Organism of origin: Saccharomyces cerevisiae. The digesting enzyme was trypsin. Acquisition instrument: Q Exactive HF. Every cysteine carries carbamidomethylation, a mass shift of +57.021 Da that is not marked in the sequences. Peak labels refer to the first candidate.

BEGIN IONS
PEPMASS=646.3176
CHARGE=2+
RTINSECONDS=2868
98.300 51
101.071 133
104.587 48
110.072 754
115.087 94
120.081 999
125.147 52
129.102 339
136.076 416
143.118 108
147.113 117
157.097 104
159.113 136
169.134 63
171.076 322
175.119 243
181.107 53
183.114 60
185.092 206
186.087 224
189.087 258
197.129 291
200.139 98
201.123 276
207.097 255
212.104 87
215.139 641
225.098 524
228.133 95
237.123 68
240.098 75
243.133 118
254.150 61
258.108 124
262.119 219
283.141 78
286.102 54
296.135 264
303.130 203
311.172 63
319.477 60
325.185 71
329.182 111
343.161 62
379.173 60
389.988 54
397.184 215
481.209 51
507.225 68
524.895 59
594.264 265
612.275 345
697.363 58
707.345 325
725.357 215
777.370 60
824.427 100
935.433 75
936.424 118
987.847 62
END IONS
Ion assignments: 207.097 (y2 +TS), 225.098 (b2 +SH), 296.135 (b3 +A), 397.184 (b4 +T), 612.275 (b6 +QS), 725.357 (b7 +L), 824.427 (b8 +V), 189.087 (y2-H2O), 303.130 (y3-H2O), 379.173 (b4-H2O), 507.225 (b5-H2O), 594.264 (b6-H2O), 707.345 (b7-H2O), 697.363 (a7), 183.114 (internal SL-H2O), 201.123 (internal SL), 262.119 (internal FN), 311.172 (internal QSL-H2O), 329.182 (internal QSL), 101.071 (imm(Q)), 110.072 (imm(H)), 120.081 (imm(F))
First choice: SHATQSLVFNTS (secure, 99%)
Modifications: none | Molecular formula: C55H86N16O20 | Precursor mass error: +0.2 ppm | Matched intensity: 53% | Backbone bonds with an ion: 7 of 11 | Protein match: ATP-dependent 6-phosphofructokinase subunit beta (PFK2, P16862) | Protein positions: 89-100 | Organism: Saccharomyces cerevisiae | Neutral mass: 1290.621 Da | Specificity: one end was not made by the enzyme | Order not fixed by the main ion series: S1-H2, Q5-S6, F9-N10, T11-S12